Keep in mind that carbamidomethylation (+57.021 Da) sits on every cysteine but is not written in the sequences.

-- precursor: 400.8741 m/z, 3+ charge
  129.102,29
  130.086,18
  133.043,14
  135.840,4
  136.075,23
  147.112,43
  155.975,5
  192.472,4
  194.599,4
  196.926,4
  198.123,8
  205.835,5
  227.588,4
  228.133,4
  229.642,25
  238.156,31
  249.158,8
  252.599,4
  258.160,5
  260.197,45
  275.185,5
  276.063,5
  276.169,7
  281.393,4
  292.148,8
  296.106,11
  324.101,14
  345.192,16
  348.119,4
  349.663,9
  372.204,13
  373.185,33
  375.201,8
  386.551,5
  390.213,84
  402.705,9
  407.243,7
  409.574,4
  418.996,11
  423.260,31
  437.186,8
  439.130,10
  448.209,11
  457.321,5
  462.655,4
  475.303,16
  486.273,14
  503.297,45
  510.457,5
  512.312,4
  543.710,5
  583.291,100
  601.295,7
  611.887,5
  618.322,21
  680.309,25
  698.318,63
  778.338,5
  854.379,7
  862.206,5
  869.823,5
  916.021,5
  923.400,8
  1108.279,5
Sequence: KFNIDCYLK
Confidence: secure, 99%
Mods: only the fixed ones
Elemental formula: C55H85N13O15S
Precursor error: -0.3 ppm
Share of listed intensity explained: 75%
Backbone bonds with an ion: 7 of 8
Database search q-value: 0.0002
From protein: Elongator complex protein 1 (elp1, O59704)
Observed mass: 1199.600 Da
Stretches of unproven order: K1-F2
Annotation: 129.102 (y1-H2O); 130.086 (y1-NH3); 133.043 (C(cam) immonium); 136.075 (Y immonium); 147.112 (y1); 228.133 (internal NI); 258.160 (b2-H2O); 260.197 (y2); 276.063 (internal DC); 276.169 (b2); 292.148 (y4++); 296.106 (internal CY-CO); 324.101 (internal CY); 349.663 (y5++); 372.204 (b3-H2O); 373.185 (b3-NH3); 375.201 (internal FNI); 390.213 (b3); 423.260 (y3); 437.186 (internal CYL); 439.130 (internal DCY); 475.303 (a4); 486.273 (b4-NH3); 503.297 (b4); 583.291 (y4); 601.295 (b5-NH3); 618.322 (b5); 680.309 (y5-H2O); 698.318 (y5); 923.400 (b7-H2O)

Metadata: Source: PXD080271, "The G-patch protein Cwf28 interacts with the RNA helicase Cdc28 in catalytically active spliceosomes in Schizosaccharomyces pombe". The biological material was derived from Schizosaccharomyces pombe. Recorded for this sample: strain: h- cwf28-TAP::KanMX4; genotype: Cwf28 C-terminally TAP-tagged; material: tandem affinity purification eluate from cells; treatment: bait: Cwf28-TAP; medium: YE + 5S, 32 °C; extract: tandem affinity purification, tryptic digest. For digestion, trypsin was used. Peptides were fragmented with HCD and the spectra were recorded on LTQ Orbitrap Elite.